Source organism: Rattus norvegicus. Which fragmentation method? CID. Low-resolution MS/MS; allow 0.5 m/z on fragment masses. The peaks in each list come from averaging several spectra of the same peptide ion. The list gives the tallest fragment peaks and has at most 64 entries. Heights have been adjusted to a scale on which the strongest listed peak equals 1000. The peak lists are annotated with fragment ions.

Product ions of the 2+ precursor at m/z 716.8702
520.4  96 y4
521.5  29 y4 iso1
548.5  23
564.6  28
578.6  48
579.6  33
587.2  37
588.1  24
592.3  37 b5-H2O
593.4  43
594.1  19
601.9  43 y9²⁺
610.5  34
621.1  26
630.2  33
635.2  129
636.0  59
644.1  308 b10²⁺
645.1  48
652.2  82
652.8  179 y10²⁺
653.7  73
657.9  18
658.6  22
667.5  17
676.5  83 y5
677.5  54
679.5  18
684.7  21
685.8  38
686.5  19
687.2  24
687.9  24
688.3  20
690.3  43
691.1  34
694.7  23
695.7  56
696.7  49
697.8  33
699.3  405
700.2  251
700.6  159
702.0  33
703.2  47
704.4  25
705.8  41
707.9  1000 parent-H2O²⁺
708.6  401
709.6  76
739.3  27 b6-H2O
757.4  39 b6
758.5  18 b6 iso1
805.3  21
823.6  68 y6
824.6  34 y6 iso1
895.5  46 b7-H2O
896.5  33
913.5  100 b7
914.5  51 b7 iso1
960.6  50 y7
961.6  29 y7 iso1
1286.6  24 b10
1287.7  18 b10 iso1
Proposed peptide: ETNQHFRPYLK
How sure: 0.99
Alternative assignments: n/a
Modified residues: none
Molecular formula: C65H97N19O18
Bonds covered: 7 of 10
From protein: Ectonucleotide pyrophosphatase/phosphodiesterase family member 1 (Enpp1, Q924C3)
Protein positions: 464-474
Order taken from the database: N3-Q4, P8-L10